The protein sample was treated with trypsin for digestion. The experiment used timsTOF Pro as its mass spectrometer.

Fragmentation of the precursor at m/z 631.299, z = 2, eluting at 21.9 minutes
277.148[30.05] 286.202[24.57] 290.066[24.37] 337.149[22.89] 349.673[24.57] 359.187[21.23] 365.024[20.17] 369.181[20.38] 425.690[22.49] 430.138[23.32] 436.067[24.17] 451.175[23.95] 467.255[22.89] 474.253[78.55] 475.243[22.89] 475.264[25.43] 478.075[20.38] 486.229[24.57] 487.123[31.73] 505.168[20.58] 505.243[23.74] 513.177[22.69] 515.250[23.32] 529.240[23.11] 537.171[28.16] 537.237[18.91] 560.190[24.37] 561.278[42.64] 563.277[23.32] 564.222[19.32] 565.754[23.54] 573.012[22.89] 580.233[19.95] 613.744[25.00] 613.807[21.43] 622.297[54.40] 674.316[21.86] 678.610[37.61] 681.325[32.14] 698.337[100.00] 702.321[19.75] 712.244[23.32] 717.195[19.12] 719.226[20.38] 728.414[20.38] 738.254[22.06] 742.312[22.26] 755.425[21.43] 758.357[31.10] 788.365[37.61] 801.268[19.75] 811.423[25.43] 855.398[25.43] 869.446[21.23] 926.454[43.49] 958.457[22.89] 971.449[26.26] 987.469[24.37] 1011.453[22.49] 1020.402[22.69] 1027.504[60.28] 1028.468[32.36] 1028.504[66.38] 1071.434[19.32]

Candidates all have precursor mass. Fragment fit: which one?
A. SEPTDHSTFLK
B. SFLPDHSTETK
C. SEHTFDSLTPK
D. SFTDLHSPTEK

The answer is D. Looking at matched b and y ions, we get 0 for A, 1 for B, 0 for C and 9 for D.

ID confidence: very high
What each peak is: 698.34 = y6; 474.25 = y4; 1028.50 = y9 iso1; 1027.50 = y9; 622.30 = prec-H2O++; 926.45 = y8; 561.28 = y5; 788.37 = b7; 681.33 = y6-NH3; 811.42 = y7; 349.67 = y6++; 451.18 = b4; 505.24 = y9-H2O++; 359.19 = y3-H2O